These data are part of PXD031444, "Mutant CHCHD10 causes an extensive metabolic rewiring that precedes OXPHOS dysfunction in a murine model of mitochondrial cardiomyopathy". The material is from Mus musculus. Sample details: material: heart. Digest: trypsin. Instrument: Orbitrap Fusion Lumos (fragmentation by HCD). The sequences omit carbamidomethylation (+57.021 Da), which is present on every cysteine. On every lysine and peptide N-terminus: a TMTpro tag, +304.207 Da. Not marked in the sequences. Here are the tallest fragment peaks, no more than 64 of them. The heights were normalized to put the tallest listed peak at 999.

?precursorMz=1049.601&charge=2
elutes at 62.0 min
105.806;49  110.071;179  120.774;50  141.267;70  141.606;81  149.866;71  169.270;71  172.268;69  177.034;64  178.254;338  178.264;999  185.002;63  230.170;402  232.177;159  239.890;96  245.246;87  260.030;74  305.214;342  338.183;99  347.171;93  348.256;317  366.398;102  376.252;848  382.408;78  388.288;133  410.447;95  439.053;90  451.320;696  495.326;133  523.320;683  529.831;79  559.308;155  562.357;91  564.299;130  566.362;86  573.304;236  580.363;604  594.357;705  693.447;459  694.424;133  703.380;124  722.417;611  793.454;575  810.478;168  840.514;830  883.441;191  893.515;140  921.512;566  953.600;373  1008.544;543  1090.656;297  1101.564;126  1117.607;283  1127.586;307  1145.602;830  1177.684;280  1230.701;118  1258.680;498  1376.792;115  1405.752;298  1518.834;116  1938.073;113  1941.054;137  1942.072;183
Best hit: AFAQAQSHIFIEK
Assignment confidence: near certain, 99%
Elemental formula: C85[13C]14H154N20[15N]4O25 | Bond coverage: 12 of 12 | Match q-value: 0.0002 | Neutral mass: 2097.187 Da | Order not fixed by the main ion series: none
Annotated peaks: 451.320 -> y1, 580.363 -> y2, 693.447 -> y3, 840.514 -> y4, 953.600 -> y5, 1090.656 -> y6, 1177.684 -> y7, 1376.792 -> y9, 376.252 -> b1, 523.320 -> b2, 594.357 -> b3, 722.417 -> b4, 793.454 -> b5, 921.512 -> b6, 1008.544 -> b7, 1145.602 -> b8, 573.304 -> b8++, 1258.680 -> b9, 1405.752 -> b10, 703.380 -> b10++, 1518.834 -> b11, 562.357 -> y2-H2O, 1127.586 -> b8-H2O, 564.299 -> b8-H2O++, 348.256 -> a1, 495.326 -> a2, 566.362 -> a3, 694.424 -> a4, 893.515 -> a6, 1117.607 -> a8, 338.183 -> int SHI, 347.171 -> int FAQ, 110.071 -> immonium H, 305.214 -> intact tag